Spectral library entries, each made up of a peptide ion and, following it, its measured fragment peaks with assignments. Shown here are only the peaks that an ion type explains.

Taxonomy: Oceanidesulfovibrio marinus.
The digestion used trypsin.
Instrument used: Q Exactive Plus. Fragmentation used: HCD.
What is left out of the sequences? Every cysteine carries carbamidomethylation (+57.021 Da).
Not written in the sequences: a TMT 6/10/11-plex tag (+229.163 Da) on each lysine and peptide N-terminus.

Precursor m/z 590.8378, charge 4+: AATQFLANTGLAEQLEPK
> 101.071|8 = immonium Q
> 102.055|9 = immonium E
> 120.081|32 = immonium F
> 201.087|6 = internal AE
> 216.098|5 = internal NT
> 230.170|8 = tag ion
> 237.167|27 = y2++
> 243.134|4 = internal LE
> 329.145|4 = internal AEQ
> 376.275|21 = y1+
> 473.295|4 = b3+
> 473.328|100 = y2+
> 584.359|6 = y3-H2O+
> 601.350|26 = b4+
> 602.366|12 = y3+
> 715.455|5 = y4+
> 748.418|27 = b5+
> 750.415|4 = y12++
> 861.502|9 = b6+
> 932.539|8 = b7+
Posterior probability: 99%

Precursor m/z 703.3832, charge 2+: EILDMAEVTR
> 102.055|15 = immonium E
> 158.092|17 = y1-NH3+
> 175.119|86 = y1+
> 201.086|10 = internal AE
> 201.123|10 = internal VT
> 230.170|98 = tag ion
> 259.139|30 = y2-NH3+
> 331.217|24 = a1+
> 358.208|10 = y3-NH3+
> 359.212|70 = b1+
> 375.234|47 = y3+
> 444.302|14 = a2+
> 472.296|35 = b2+
> 585.380|15 = b3+
> 694.373|18 = parent-H2O++
> 700.407|98 = b4+
> 706.354|100 = y6+
> 821.377|21 = y7+
> 831.448|26 = b5+
> 902.487|31 = b6+
> 934.464|23 = y8+
> 1031.528|59 = b7+
> 1047.550|36 = y9+
> 1130.598|10 = b8+
Posterior probability: 99%